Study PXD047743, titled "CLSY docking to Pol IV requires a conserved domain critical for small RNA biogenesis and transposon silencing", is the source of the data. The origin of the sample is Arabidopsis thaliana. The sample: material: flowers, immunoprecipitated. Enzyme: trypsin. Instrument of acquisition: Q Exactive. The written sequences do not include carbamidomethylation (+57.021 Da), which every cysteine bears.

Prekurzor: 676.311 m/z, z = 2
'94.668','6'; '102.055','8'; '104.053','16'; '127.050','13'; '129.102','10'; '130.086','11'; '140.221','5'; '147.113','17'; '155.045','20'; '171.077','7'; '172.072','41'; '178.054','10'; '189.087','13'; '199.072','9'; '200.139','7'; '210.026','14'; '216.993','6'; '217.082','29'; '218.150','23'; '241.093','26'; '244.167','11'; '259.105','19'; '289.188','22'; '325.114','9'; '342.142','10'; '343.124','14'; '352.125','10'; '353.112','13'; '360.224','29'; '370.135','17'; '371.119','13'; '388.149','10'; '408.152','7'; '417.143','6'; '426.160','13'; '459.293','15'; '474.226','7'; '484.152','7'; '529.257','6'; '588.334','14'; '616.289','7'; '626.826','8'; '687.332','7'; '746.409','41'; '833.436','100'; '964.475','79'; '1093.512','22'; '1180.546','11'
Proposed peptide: GNSEMSASEVAAAK 0.99
Formula: C53H90N16O23S
Share of listed intensity explained: 77%
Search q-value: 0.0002
Measured neutral mass: 1350.607 Da
Stretches of unproven order: G1-N2, A7-S8
Fragment assignments:
'94.668','6' [none]; '102.055','8' [immonium E]; '104.053','16' [immonium M]; '127.050','13' [none]; '129.102','10' [y1-H2O]; '130.086','11' [y1-NH3]; '140.221','5' [none]; '147.113','17' [y1]; '155.045','20' [b2-NH3]; '171.077','7' [none]; '172.072','41' [b2]; '178.054','10' [none]; '189.087','13' [SE-CO internal]; '199.072','9' [SE-H2O internal]; '200.139','7' [y2-H2O]; '210.026','14' [none]; '216.993','6' [none]; '217.082','29' [SE internal]; '218.150','23' [y2]; '241.093','26' [b3-H2O]; '244.167','11' [none]; '259.105','19' [b3]; '289.188','22' [y3]; '325.114','9' [none]; '342.142','10' [none]; '343.124','14' [none]; '352.125','10' [none]; '353.112','13' [none]; '360.224','29' [y4]; '370.135','17' [b4-H2O]; '371.119','13' [b4-NH3]; '388.149','10' [b4]; '408.152','7' [none]; '417.143','6' [none]; '426.160','13' [none]; '459.293','15' [y5]; '474.226','7' [y10-NH3++]; '484.152','7' [none]; '529.257','6' [none]; '588.334','14' [y6]; '616.289','7' [none]; '626.826','8' [none]; '687.332','7' [none]; '746.409','41' [y8]; '833.436','100' [y9]; '964.475','79' [y10]; '1093.512','22' [y11]; '1180.546','11' [y12]